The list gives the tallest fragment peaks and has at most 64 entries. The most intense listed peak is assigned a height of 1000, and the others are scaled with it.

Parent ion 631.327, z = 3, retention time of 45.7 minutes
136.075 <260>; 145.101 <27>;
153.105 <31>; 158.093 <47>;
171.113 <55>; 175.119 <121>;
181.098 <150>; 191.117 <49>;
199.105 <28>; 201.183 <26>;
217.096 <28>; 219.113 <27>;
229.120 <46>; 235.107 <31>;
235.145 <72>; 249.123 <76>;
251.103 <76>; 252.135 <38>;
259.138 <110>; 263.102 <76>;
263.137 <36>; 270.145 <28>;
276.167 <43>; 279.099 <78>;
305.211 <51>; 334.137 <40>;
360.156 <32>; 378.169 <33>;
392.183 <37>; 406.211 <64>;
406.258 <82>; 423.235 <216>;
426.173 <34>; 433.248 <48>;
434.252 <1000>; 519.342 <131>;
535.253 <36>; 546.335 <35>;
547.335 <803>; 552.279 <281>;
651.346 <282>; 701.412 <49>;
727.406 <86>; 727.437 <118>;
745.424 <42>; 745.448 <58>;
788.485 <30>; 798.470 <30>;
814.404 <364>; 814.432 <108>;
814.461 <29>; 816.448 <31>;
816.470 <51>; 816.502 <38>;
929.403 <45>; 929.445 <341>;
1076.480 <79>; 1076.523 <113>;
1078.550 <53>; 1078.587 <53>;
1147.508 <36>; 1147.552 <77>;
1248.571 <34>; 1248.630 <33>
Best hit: (+304.21)-ELPTAFDYVEFTR
Probability correct: 99%
Molecular formula: C81[13C]7H130N19[15N]O26
Theoretical neutral mass: 1890.9670 Da
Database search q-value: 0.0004
Protein match: Spectrin alpha, non-erythrocytic 1 (SPTAN1, A0ABI8AFI9)
Measured neutral mass: 1890.959 Da
Order taken from the database: none
Peak labels: 136.075 [immonium Y], 158.093 [y1-NH3], 175.119 [y1], 191.117 [int(AF-CO)], 219.113 [int(AF)], 229.120 [int(VE)], 235.107 [int(FD-CO)], 235.145 [int(YV-CO)], 249.123 [int(FT)], 251.103 [int(DY-CO)], 252.135 [int(PTA-H2O)], 259.138 [y2-NH3], 263.102 [int(FD)], 263.137 [int(YV)], 270.145 [int(PTA)], 276.167 [y2], 279.099 [int(DY)], 305.211 [tag ion], 334.137 [int(AFD)], 378.169 [int(DYV)], 392.183 [int(YVE)], 406.211 [y3-NH3], 406.258 [a1], 423.235 [y3], 434.252 [b1], 519.342 [a2], 535.253 [y4-NH3], 547.335 [b2], 552.279 [y4], 651.346 [y5], 727.437 [b4-H2O], 745.448 [b4], 788.485 [a5], 798.470 [b5-H2O], 814.404 [y6], 816.470 [b5], 929.445 [y7], 1076.523 [y8], 1078.587 [b7], 1147.552 [y9], 1248.571 [y10]

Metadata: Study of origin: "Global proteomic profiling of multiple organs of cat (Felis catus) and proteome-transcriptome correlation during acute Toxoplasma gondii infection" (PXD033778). Sample from Felis catus. The sample: time: 7 days post-infection. Digested with trypsin. Measured on TripleTOF 5600.